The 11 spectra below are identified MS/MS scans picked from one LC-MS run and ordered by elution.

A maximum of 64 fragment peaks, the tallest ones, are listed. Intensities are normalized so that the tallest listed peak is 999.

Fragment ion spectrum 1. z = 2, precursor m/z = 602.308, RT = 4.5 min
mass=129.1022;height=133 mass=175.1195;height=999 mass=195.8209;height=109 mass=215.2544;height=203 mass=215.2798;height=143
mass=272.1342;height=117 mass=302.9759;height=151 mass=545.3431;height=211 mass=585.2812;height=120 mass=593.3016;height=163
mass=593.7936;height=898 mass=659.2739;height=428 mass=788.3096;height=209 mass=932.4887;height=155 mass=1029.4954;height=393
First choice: RDASNDEIKR - 0.90
Assigned peaks: [(175.12, "y1"), (272.13, "b2"), (545.34, "y4"), (593.30, "prec-18^2"), (593.79, "prec-17^2"), (659.27, "b6"), (788.31, "b7"), (932.49, "y8"), (1029.50, "b9")]

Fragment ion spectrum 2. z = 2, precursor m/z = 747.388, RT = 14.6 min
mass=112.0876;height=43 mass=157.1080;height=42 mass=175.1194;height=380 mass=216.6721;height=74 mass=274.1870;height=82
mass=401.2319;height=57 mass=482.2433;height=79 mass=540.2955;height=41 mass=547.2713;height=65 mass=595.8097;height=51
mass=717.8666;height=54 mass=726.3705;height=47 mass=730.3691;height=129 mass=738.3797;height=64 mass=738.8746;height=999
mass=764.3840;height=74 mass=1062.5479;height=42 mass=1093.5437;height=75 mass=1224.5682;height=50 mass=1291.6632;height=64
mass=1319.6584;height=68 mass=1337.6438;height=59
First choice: RLMPHEQAVQER - 0.99
Assigned peaks: [(112.09, "imm. R-17"), (157.11, "y1-18"), (175.12, "y1"), (401.23, "b3"), (482.24, "b8^2"), (547.27, "y9^2"), (595.81, "b10^2"), (738.38, "prec-18^2"), (738.87, "prec-17^2"), (764.38, "b6"), (1062.55, "b9"), (1093.54, "y9"), (1224.57, "y10"), (1319.66, "b11"), (1337.64, "y11")]

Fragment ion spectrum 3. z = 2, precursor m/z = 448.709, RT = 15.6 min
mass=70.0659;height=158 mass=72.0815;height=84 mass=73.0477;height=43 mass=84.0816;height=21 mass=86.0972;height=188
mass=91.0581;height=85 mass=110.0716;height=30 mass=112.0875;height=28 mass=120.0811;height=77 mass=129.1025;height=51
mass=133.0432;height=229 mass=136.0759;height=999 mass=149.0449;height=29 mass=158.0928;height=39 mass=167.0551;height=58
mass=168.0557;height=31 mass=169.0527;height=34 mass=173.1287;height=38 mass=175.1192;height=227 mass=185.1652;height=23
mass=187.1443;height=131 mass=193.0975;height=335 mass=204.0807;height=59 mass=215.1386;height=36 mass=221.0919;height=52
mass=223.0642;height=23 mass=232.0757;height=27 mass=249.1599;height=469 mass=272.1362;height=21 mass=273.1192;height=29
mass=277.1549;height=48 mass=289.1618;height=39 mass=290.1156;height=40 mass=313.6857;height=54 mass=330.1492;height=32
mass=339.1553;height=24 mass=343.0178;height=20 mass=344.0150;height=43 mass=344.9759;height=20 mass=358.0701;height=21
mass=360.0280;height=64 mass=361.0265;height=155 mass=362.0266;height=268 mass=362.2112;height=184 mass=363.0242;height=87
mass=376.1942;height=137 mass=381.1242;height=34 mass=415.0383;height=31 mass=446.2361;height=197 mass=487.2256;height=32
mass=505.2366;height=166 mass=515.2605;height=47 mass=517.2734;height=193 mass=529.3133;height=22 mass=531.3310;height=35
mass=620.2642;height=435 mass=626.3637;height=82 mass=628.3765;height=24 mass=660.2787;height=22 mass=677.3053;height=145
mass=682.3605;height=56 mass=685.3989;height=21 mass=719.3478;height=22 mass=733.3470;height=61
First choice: YLDESGGR - 0.99
Assigned peaks: [(86.10, "imm. L/I"), (112.09, "imm. R-17"), (136.08, "imm. Y"), (158.09, "y1-17"), (175.12, "y1"), (249.16, "a2"), (272.14, "y3-17"), (277.15, "b2"), (289.16, "y3"), (376.19, "y4"), (487.23, "y5-18"), (505.24, "y5"), (620.26, "y6"), (733.35, "y7")]

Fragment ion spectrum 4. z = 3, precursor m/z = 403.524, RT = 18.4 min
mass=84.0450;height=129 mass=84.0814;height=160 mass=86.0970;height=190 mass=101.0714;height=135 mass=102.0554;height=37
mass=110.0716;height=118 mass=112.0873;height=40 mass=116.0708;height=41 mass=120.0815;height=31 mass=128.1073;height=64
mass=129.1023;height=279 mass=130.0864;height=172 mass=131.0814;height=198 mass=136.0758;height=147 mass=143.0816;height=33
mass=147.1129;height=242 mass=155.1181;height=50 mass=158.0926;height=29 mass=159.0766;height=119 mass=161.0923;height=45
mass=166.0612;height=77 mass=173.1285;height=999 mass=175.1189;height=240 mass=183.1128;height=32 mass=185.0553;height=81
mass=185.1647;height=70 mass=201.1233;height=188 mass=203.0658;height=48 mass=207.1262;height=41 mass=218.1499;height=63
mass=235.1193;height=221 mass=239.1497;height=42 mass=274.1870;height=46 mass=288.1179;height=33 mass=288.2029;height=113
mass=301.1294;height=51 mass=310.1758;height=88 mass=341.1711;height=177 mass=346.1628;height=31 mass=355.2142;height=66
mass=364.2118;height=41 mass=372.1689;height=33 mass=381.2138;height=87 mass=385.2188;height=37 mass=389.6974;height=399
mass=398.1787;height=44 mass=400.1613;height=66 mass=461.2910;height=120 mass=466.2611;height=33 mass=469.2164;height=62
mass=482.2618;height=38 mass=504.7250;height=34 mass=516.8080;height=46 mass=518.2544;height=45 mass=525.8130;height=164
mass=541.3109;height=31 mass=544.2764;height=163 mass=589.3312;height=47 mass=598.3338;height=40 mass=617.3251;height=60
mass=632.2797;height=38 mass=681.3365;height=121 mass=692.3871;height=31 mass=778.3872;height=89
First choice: TVDDPHYAYK - 0.99
Assigned peaks: [(84.08, "imm. K-17"), (110.07, "imm. H"), (129.10, "y1-18"), (130.09, "y1-17"), (136.08, "imm. Y"), (147.11, "y1"), (173.13, "a2"), (183.11, "b2-18"), (201.12, "b2"), (235.12, "internal PH"), (301.13, "internal HY"), (310.18, "y2"), (341.17, "y5^2"), (372.17, "internal HYA"), (381.21, "y3"), (389.70, "y6^2"), (469.22, "internal PHYA"), (504.73, "y8^2"), (544.28, "y4"), (632.28, "internal PHYAY"), (681.34, "y5"), (778.39, "y6")]

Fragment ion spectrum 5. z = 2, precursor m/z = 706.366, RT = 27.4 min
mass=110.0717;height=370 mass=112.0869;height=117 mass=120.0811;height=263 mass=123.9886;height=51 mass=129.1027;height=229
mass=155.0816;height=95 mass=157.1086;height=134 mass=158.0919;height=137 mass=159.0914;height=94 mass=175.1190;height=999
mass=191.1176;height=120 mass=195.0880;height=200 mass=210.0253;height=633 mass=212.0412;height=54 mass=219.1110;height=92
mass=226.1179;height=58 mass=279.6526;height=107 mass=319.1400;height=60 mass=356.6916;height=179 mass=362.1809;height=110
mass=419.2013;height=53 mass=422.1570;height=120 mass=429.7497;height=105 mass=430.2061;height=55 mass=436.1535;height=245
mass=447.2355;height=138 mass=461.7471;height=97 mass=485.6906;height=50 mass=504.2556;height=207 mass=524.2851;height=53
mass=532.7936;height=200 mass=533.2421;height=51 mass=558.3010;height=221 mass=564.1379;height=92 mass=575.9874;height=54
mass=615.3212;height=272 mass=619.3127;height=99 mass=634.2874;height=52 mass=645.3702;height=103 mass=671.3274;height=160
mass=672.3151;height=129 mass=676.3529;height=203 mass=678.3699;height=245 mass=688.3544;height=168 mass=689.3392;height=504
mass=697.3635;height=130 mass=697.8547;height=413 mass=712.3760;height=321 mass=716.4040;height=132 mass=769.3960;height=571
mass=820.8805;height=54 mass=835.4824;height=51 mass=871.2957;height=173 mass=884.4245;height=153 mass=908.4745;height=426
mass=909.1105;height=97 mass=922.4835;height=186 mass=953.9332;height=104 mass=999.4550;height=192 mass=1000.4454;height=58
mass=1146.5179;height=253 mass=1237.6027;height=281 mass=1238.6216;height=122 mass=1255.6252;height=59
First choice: FAERPLAHWER - 0.99
Assigned peaks: [(110.07, "imm. H"), (112.09, "imm. R-17"), (120.08, "imm. F"), (157.11, "y1-18"), (158.09, "y1-17"), (159.09, "imm. W"), (175.12, "y1"), (191.12, "a2"), (219.11, "b2"), (461.75, "b8^2"), (504.26, "b4"), (524.29, "y8-17^2"), (532.79, "y8^2"), (619.31, "b10^2"), (697.36, "prec-18^2"), (697.85, "prec-17^2"), (908.47, "y7"), (922.48, "b8"), (1237.60, "b10")]

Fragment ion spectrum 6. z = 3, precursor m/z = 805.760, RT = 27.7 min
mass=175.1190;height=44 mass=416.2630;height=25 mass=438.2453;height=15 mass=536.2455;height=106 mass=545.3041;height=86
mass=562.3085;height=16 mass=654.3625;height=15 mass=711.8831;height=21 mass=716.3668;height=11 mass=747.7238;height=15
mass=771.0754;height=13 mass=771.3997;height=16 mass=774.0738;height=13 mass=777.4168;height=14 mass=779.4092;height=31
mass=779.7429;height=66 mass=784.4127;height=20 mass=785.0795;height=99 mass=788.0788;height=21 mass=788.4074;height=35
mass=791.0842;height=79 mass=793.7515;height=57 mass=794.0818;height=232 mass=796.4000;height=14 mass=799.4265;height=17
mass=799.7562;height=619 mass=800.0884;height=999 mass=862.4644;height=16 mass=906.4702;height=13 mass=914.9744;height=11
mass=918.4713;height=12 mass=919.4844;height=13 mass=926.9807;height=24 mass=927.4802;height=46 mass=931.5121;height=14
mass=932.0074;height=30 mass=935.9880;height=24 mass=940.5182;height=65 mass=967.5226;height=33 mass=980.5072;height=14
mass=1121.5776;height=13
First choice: RYTDRRPFAERPLPDEAVAR - 0.90
Assigned peaks: [(175.12, "y1"), (416.26, "y4"), (536.25, "b4"), (545.30, "y5"), (562.31, "y10^2"), (716.37, "b11-17^2"), (784.41, "y14^2"), (799.76, "prec-18^3"), (800.09, "prec-17^3"), (862.46, "y15^2"), (926.98, "b15-18^2"), (927.48, "b7-18"), (931.51, "y16-18^2"), (932.01, "y16-17^2"), (935.99, "b15^2"), (940.52, "y16^2"), (967.52, "y9"), (1121.58, "y19-17^2")]

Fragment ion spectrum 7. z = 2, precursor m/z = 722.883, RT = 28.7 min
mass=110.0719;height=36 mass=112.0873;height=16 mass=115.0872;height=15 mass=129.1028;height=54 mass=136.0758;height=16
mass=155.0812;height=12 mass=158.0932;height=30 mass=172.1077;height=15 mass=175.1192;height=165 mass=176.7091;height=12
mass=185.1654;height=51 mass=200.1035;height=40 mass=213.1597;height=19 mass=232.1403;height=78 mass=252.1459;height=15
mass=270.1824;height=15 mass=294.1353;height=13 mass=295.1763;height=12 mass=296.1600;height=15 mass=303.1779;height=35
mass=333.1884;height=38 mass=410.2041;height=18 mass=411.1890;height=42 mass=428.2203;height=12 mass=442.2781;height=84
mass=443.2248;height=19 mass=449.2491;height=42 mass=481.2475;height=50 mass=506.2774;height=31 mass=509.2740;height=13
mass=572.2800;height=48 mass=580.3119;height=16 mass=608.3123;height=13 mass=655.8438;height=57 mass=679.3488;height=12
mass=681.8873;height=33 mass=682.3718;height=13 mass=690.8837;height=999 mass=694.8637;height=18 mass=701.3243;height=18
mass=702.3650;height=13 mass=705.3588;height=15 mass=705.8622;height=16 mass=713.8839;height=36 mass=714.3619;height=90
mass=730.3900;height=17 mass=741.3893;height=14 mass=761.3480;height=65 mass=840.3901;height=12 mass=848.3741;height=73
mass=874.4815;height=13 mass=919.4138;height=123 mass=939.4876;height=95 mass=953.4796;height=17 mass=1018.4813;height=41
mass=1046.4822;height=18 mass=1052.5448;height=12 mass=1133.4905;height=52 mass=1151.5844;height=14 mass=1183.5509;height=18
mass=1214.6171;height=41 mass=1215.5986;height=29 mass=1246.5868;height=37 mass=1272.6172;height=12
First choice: VIGVDRSPDM[Oxidation]LAR - 0.90
Assigned peaks: [(112.09, "imm. R-17"), (158.09, "y1-17"), (175.12, "y1"), (185.17, "a2"), (213.16, "b2"), (270.18, "b3"), (442.28, "y4-64"), (449.25, "y8-64^2"), (481.25, "y8^2"), (506.28, "y4"), (690.88, "prec-64^2"), (701.32, "y6-17"), (713.88, "prec-18^2"), (714.36, "prec-17^2"), (741.39, "y7-64"), (939.49, "b9")]

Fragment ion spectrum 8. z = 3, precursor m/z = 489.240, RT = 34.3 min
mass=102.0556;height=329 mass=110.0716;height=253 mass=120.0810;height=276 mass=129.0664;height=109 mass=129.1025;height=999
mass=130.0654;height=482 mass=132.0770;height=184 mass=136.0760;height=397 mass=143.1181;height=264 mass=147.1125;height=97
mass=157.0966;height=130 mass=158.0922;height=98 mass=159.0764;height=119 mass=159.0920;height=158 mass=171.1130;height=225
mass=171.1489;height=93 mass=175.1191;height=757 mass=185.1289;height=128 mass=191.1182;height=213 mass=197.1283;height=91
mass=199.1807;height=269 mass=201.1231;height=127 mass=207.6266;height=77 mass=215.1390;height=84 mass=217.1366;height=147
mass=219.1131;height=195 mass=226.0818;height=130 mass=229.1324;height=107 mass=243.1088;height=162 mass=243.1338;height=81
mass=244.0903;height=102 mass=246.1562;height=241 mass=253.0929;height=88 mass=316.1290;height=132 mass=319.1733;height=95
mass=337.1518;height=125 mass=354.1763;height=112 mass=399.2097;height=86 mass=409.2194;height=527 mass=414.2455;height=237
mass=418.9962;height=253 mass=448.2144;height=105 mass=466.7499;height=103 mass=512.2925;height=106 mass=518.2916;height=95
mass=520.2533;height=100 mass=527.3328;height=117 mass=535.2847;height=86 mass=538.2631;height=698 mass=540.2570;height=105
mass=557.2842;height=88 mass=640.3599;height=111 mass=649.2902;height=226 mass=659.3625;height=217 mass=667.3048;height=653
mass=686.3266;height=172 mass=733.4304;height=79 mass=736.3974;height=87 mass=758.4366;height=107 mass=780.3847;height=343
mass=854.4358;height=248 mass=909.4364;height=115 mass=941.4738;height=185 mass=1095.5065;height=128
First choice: NQKWELEEYAR - 0.99
Assigned peaks: [(102.06, "imm. E"), (136.08, "imm. Y"), (158.09, "y1-17"), (159.09, "imm. W"), (175.12, "y1"), (215.14, "internal EL-28"), (226.08, "b2-17"), (229.13, "y2-17"), (243.11, "b2"), (243.13, "internal EL"), (246.16, "y2"), (316.13, "internal WE"), (354.18, "b3-17"), (409.22, "y3"), (520.25, "y4-18"), (538.26, "y4"), (540.26, "b4-17"), (557.28, "b4"), (649.29, "y5-18"), (667.30, "y5"), (686.33, "b5"), (780.38, "y6"), (909.44, "y7"), (1095.51, "y8")]
Looks chimeric with: AFVFISHR [z=2] - b2 219.11, y3 399.21, y4 512.29, y5 659.36, y6 758.44

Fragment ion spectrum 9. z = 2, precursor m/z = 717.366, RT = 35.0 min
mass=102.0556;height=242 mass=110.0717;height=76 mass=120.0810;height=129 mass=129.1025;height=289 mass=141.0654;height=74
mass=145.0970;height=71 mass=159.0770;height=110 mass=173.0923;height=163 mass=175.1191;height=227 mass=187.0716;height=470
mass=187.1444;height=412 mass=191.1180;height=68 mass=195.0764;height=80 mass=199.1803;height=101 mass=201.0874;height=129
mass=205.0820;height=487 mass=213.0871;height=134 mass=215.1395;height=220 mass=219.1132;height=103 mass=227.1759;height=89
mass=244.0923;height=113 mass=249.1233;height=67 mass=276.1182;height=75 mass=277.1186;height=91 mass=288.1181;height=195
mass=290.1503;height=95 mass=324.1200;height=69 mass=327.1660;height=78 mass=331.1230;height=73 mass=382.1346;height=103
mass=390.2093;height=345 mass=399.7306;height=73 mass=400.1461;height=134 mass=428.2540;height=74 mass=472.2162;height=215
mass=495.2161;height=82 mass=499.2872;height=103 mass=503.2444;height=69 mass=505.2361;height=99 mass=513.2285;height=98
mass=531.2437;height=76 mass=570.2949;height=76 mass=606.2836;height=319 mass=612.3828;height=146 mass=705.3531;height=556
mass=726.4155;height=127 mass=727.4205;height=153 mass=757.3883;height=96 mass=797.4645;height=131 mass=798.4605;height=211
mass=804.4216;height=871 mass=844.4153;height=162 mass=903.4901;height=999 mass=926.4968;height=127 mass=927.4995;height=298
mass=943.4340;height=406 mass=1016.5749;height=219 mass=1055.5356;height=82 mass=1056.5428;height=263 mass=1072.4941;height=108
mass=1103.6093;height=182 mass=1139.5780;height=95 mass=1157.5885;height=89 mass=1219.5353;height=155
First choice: ADGSSIVVVTDSGAR - 0.99
Assigned peaks: [(159.08, "a2"), (175.12, "y1"), (187.07, "b2"), (244.09, "b3"), (331.12, "b4"), (390.21, "y4"), (400.15, "b5-18"), (503.24, "a6"), (505.24, "y5"), (513.23, "b6-18"), (531.24, "b6"), (606.28, "y6"), (705.35, "y7"), (804.42, "y8"), (903.49, "y9"), (1016.57, "y10"), (1103.61, "y11")]

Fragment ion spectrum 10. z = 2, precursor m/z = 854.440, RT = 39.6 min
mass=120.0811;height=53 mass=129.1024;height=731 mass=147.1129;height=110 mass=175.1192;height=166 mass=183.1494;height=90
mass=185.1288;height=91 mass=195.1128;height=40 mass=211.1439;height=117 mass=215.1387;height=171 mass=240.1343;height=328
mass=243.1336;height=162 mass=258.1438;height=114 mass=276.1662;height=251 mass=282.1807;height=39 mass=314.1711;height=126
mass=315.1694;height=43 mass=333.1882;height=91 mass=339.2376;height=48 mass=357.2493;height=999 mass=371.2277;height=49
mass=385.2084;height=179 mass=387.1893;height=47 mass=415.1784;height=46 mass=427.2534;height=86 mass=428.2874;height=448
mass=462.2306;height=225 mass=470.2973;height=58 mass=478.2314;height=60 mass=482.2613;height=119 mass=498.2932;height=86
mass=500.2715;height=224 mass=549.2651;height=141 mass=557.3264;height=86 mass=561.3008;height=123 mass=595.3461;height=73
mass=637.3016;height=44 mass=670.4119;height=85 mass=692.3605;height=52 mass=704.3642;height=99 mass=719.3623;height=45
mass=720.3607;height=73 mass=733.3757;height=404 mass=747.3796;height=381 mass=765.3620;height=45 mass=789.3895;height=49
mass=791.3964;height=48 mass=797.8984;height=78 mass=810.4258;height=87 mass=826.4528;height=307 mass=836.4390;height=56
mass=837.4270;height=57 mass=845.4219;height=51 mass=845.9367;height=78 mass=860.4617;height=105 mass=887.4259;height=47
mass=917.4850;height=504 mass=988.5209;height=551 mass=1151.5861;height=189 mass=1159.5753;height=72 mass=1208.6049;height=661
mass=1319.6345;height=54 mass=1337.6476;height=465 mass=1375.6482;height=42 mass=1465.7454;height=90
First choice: IEKEGYAGIWVGETR - 0.99
Assigned peaks: [(175.12, "y1"), (215.14, "a2"), (240.13, "internal EK-18"), (243.13, "b2"), (258.14, "internal EK"), (276.17, "y2"), (371.23, "b3"), (387.19, "internal EKE"), (462.23, "y4"), (478.23, "internal KEGY"), (482.26, "b4-18"), (500.27, "b4"), (561.30, "y5"), (692.36, "a6"), (720.36, "b6"), (733.38, "y13^2"), (747.38, "y6"), (789.39, "y14-17^2"), (791.40, "b7"), (797.90, "y14^2"), (860.46, "y7"), (917.49, "y8"), (988.52, "y9"), (1151.59, "y10"), (1208.60, "y11"), (1319.63, "y12-18"), (1337.65, "y12"), (1465.75, "y13")]

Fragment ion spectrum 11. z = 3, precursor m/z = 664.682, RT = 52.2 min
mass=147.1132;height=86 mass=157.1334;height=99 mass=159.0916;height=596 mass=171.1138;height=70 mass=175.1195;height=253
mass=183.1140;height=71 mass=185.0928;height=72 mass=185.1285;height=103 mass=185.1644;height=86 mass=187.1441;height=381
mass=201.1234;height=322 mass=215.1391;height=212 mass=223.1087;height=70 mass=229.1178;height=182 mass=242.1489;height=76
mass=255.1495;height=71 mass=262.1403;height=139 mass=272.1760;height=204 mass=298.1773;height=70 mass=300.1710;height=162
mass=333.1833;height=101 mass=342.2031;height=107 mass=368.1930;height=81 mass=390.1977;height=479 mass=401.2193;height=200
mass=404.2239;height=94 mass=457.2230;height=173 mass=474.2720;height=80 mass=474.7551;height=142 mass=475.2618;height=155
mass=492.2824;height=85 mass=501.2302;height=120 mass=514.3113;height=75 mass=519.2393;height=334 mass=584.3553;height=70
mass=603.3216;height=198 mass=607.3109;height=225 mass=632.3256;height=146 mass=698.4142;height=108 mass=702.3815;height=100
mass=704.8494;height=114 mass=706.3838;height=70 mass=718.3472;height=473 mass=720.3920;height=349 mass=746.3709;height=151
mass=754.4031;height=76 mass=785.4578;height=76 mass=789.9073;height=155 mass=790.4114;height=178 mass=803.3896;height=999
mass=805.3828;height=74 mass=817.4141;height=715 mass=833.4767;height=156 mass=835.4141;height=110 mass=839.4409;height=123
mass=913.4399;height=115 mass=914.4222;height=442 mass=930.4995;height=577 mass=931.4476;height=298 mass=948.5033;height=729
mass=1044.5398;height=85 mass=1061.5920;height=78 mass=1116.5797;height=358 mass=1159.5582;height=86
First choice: YSKLDLLDIQGNIEGADK - 0.99
Assigned peaks: [(147.11, "y1"), (201.12, "internal LD-28"), (223.11, "a2"), (229.12, "internal LD"), (242.15, "internal IQ"), (262.14, "y2"), (342.20, "internal LDL"), (390.20, "y4"), (457.22, "y9-18^2"), (474.27, "b4-18"), (474.76, "b8^2"), (492.28, "b4"), (501.23, "y5-18"), (519.24, "y5"), (607.31, "b5"), (632.33, "y6"), (702.38, "b6-18"), (720.39, "b6"), (746.37, "y7"), (803.39, "y8"), (833.48, "b7"), (913.44, "y9-18"), (914.42, "y9-17"), (930.50, "b8-18"), (931.45, "y9"), (948.50, "b8"), (1044.54, "y10"), (1061.59, "b9"), (1159.56, "y11")]

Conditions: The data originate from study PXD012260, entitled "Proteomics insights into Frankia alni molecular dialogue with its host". Species sampled: Frankia alni ACN14a. Conditions of this sample: strain: ACN14a. Proteins were cut into peptides with trypsin. Acquisition instrument: Q Exactive.